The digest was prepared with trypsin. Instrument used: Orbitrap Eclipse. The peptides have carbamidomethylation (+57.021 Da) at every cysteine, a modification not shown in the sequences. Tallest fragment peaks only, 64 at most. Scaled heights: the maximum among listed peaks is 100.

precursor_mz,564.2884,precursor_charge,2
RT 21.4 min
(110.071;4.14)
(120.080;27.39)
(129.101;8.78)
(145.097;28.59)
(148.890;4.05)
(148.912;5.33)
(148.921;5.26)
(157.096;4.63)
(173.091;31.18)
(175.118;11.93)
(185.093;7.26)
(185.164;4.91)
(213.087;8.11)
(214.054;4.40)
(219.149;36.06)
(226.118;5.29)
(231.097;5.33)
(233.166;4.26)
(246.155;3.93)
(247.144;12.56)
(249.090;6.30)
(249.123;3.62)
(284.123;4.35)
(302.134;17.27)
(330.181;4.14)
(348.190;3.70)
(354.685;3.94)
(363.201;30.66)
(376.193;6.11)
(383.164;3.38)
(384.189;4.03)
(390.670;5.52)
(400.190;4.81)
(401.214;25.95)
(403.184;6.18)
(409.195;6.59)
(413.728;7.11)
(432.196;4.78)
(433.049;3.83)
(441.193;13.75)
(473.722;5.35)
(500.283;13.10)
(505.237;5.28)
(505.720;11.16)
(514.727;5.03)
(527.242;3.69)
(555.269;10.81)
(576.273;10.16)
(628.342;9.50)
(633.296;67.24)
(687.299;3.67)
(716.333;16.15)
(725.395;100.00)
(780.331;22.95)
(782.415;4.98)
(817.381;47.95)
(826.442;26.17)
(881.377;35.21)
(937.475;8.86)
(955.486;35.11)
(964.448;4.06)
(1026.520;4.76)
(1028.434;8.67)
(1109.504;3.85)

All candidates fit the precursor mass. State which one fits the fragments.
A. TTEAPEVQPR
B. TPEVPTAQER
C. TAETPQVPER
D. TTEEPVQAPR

C, i.e. TAETPQVPER. The counts of b and y ions that match are 6 for A, 2 for B, 13 for C and 2 for D.

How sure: 99%
Annotated peaks: y1 = 175.118, y3 = 401.214, y4 = 500.283, y5 = 628.342, y6 = 725.395, y6(2+) = 363.201, y7 = 826.442, y7(2+) = 413.728, y8 = 955.486, y9 = 1026.520, b2 = 173.091, b3 = 302.134, b4 = 403.184, y3-17 = 384.189, y6-17(2+) = 354.685, y8-18 = 937.475, b3-18 = 284.123, a2 = 145.097, internal ET-18 = 213.087, internal PQ = 226.118, internal ET = 231.097
Another precursor seems to contribute: VFTM(+15.99)GAENSR/2 at m/z 564.26, with b2 = 247.144, b3 = 348.190, y3 = 376.193, y4 = 505.237, y5 = 576.273, y6 = 633.296, y7 = 780.331, y8 = 881.377